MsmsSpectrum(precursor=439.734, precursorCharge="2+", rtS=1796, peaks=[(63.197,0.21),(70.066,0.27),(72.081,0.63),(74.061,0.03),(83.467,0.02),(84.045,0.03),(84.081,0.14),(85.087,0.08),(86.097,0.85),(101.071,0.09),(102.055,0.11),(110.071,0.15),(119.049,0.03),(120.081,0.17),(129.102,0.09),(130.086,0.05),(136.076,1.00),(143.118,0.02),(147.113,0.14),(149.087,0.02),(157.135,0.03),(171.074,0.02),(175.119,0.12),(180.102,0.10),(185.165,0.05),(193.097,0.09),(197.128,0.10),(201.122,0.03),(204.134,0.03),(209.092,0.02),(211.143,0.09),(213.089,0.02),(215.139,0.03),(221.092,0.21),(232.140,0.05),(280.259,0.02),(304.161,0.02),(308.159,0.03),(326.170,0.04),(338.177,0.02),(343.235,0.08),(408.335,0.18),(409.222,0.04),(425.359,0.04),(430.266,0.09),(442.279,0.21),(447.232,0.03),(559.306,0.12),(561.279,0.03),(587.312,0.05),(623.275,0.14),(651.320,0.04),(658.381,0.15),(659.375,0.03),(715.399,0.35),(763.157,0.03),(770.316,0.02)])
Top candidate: YGVESPVK
How sure: 0.99
Mods: none; Calculated monoisotopic mass: 877.4545 Da; Share of listed intensity explained: 53%; Protein: Argininosuccinate synthase (argG, P77973); Protein positions: 164-171; Species: Synechocystis sp.
Identified fragments: 147.11 y1 | 343.24 y3 | 430.27 y4 | 559.31 y5 | 658.38 y6 | 715.40 y7 | 221.09 b2 | 129.10 y1-H2O | 130.09 y1-NH3 | 193.10 a2 | 197.13 internal-PV | 70.07 immonium P | 72.08 immonium V | 84.05 immonium E-H2O | 84.08 immonium K-NH3 | 102.06 immonium E | 136.08 immonium Y

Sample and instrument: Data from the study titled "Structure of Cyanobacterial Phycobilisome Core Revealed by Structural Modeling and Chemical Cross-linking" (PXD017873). The sample was sourced from Synechocystis sp. PCC 6803 substr. GT-S. The study aims to model the structure of the cyanobacterial phycobilisome core and its coupling to the photosystems. Isolated phycobilisome core preparations were cross-linked with an isotope-coded cross-linker, and the cross-links were identified by mass spectrometry. The cross-link restraints were combined with homology modeling. The sample: treatment: BS3 chemical cross-linking. Proteolytic enzyme: trypsin. Instrument for these spectra: Q Exactive HF.